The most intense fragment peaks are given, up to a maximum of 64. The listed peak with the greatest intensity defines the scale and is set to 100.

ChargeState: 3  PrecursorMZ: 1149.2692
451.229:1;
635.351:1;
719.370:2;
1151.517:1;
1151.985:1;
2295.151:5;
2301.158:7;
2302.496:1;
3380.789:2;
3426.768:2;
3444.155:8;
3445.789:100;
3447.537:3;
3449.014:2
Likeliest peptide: EHALLAYTLGVKQLIVGVNKM(+15.99)DSTEPPYSQK
Chance of being right: 0.60
Neutral mass: 3444.786 Da
Assignments: 719.370 y6; 1151.517 y10; 451.229 b4; 635.351 b6 +LA; 3445.789 p

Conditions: Sample origin: Mus musculus. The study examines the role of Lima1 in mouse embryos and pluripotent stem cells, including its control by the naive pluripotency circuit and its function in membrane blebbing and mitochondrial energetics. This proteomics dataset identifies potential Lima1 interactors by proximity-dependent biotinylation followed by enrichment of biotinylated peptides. Conditions of this sample: treatment: proximity-dependent biotinylation of Lima1 interactors; extract: anti-biotin antibody enrichment of biotinylated peptides. The digest was prepared with trypsin. The instrument was timsTOF Pro. Fragments with a clear isotope pattern were recalculated as singly charged ions.